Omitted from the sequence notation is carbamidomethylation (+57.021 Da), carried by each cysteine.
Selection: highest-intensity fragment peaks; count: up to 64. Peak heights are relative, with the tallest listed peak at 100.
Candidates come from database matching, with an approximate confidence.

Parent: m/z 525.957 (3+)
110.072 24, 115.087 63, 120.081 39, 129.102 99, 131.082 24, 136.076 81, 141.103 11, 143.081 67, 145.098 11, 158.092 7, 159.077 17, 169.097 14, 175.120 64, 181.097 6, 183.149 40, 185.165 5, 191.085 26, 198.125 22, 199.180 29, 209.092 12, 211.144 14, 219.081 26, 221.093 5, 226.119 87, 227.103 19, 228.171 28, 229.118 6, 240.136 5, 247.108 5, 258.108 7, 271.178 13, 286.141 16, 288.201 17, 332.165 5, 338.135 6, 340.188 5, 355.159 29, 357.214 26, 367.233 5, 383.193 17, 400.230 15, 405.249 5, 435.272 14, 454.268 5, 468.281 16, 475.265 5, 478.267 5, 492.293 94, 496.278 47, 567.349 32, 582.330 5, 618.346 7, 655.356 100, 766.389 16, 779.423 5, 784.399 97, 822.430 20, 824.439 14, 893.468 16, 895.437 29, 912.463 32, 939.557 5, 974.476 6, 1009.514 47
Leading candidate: VKEPIPQEYGFLR
Estimated confidence: 98%
Runners-up: nothing close
Chemical formula: C74H114N18O20 | Theoretical neutral mass: 1574.8457 Da | Intensity explained: 59% | Bond coverage: 11 of 12 | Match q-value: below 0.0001 | Measured neutral mass: 1574.849 Da
Marked peaks: {"y1": 175.120, "y2": 288.201, "y3": 435.272, "y4": 492.293, "y5": 655.356, "y6": 784.399, "y7": 912.463, "y8": 1009.514, "b2": 228.171, "b3": 357.214, "b4": 454.268, "b5": 567.349, "y1-NH3": 158.092, "y2-NH3": 271.178, "y4-NH3": 475.265, "y6-H2O": 766.389, "y7-NH3": 895.437, "b2-NH3": 211.144, "b3-NH3": 340.188, "internal PQ-CO": 198.125, "internal EP-H2O": 209.092, "internal YG": 221.093, "internal PQ": 226.119, "internal EP": 227.103, "internal QE": 258.108, "internal PQE": 355.159, "internal KEPI": 468.281, "imm(F)": 120.081, "imm(Y)": 136.076}

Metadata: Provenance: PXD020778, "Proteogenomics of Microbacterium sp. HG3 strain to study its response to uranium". The biological material was derived from Microbacterium sp. Proteins were separated by SDS-PAGE, gel bands were excised and digested with trypsin, and peptides were analysed by nanoLC-MS/MS with a 180-min gradient on a Q Exactive HF. Recorded for this sample: strain: HG3. Proteolytic enzyme: trypsin. The instrument used was Q Exactive HF.